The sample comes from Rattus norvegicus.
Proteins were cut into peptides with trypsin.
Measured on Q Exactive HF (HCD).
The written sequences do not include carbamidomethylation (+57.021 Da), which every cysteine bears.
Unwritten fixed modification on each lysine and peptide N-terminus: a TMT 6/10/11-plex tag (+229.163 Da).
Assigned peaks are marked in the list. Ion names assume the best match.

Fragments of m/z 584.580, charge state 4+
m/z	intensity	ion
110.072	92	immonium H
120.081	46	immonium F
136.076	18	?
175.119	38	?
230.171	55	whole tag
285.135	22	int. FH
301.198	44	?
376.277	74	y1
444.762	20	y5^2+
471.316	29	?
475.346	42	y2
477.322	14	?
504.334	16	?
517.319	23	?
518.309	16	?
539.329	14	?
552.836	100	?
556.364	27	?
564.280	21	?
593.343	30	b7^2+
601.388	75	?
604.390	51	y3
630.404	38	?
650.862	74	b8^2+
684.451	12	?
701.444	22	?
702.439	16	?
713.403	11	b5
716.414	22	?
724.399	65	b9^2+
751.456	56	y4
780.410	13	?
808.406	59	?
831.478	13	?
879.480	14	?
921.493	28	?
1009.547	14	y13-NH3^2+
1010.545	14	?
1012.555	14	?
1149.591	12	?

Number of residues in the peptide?
14 amino acid residues.

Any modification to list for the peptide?
Yes, this peptide carries deamidation on N8.

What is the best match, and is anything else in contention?
AISPDKDN(deam)FHFEVK (98%)

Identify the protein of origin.
proton-translocating NAD(P)(+) transhydrogenase (Nnt, A0A8I6A0P0), residues 453 to 466.

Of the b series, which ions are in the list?
b5, b7, b8 and b9.

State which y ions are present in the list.
y1, y2, y3, y4 and y5.

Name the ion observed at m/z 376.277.
Identity of m/z 376.277: y1 - the last residue (K), charge 1+.